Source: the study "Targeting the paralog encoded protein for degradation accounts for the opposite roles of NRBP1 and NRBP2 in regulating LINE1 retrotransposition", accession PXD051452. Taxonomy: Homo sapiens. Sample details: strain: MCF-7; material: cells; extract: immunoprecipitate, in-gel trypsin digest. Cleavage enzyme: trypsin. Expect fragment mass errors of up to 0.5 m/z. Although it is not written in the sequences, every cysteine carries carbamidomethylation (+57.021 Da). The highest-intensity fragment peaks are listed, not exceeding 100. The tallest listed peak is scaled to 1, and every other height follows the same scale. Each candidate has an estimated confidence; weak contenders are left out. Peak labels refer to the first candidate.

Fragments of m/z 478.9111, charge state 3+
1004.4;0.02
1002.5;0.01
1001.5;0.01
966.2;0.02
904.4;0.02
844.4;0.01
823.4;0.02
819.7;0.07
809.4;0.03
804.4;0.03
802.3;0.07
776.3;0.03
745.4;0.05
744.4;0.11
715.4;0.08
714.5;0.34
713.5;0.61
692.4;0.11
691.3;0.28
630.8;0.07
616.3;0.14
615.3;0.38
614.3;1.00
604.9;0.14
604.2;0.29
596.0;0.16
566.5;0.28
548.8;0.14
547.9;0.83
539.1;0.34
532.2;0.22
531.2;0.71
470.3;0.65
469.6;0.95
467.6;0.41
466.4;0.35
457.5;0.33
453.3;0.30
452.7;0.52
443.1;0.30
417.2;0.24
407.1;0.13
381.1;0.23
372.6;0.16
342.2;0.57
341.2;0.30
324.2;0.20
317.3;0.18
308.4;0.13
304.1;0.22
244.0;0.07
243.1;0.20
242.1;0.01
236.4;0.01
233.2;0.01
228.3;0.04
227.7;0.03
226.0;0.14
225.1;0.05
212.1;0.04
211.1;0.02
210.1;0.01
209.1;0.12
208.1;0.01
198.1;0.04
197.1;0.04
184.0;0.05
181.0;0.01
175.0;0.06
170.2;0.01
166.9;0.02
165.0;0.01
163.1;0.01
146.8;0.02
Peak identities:
175.0 → y1 +R
304.1 → y2 +E
417.2 → y3 +L
209.1 → y3^2
531.2 → y4 +N
691.3 → y5 +C
547.9 → y8^2 +QM[+15.9949]Q
604.2 → y9^2 +I
228.3 → b2 +KV
341.2 → b3 +I
744.4 → b6 +QM[+15.9949]Q
372.6 → b6^2
904.4 → b7 +C
452.7 → b7^2
566.5 → b9^2 +NL
630.8 → b10^2 +E
802.3 → y6-17
324.2 → b3-17
532.2 → y4+i
692.4 → y5+i
745.4 → b6+i
Sequence: KVIQM[+15.9949]QCNLER
P(correct): 0.99
PTMs: oxidation on M5 | Chemical formula: C58H103N19O19S2 | Calculated monoisotopic mass: 1433.7119 Da | Error: -0.3 ppm | Species: Homo sapiens | Neutral mass: 1433.711 Da | Stretches of unproven order: K1-V2, Q4-Q6